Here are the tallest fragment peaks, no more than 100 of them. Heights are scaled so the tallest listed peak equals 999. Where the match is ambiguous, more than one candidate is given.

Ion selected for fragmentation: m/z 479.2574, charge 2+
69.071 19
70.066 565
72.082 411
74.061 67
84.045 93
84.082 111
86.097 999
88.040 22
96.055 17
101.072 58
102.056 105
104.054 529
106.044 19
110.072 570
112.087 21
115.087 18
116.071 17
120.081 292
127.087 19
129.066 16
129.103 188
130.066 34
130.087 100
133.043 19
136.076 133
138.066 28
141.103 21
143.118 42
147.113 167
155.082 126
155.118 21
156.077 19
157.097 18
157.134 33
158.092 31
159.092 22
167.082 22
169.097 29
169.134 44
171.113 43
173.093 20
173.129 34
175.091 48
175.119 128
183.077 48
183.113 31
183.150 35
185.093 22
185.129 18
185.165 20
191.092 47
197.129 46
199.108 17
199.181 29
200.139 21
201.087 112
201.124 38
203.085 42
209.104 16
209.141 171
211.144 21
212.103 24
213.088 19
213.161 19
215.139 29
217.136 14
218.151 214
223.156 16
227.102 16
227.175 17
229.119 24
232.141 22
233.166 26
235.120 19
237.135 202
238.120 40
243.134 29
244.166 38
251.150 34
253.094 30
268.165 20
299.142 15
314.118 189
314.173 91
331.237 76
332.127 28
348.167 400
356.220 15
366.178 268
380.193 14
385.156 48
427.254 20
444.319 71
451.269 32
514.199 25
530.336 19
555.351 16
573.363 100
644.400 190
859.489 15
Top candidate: (pyro)-QAMAELLAK (confidence 99%)
Chemical formula: C42H72N10O13S | Error: +0.1 ppm | Explained intensity: 43% | Backbone bonds with an ion: 7 of 8 | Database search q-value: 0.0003 | From protein: Glyoxalase-like domain protein (SRIMR7_16720, A0ABY3Z0H6) | Residues: 71-79 | Organism: Streptomyces rimosus | Neutral mass: 956.500 Da | Stretches of unproven order: Q1-A2
Peak labels: {"86.097": "immonium L/I", "104.054": "immonium M", "218.151": "y2", "644.400": "y6", "314.118": "b3", "129.103": "y1-18", "147.113": "y1", "155.082": "a2", "84.082": "immonium K-17", "102.056": "immonium E", "130.087": "y1-17", "573.363": "y5", "84.045": "a1", "314.173": "int AEL", "331.237": "y3", "444.319": "y4", "101.072": "immonium Q", "183.077": "b2", "385.156": "b4", "201.124": "y2-17", "332.127": "int MAE", "514.199": "b5", "200.139": "y2-18", "427.254": "int AELL", "555.351": "y5-18", "356.220": "int ELL"}

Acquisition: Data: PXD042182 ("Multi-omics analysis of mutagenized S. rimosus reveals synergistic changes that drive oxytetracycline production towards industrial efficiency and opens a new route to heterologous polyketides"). Sampled organism(s): Streptomyces rimosus subsp. rimosus. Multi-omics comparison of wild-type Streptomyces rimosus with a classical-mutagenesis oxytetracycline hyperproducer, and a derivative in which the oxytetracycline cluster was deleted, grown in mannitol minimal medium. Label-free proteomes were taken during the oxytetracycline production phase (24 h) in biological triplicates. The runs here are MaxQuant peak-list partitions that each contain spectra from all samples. Sample details: material: cells. The proteins had been digested by trypsin. Acquisition was done on Q Exactive HF. Processing: isotope clusters collapsed and converted to charge 1; other peaks left as measured.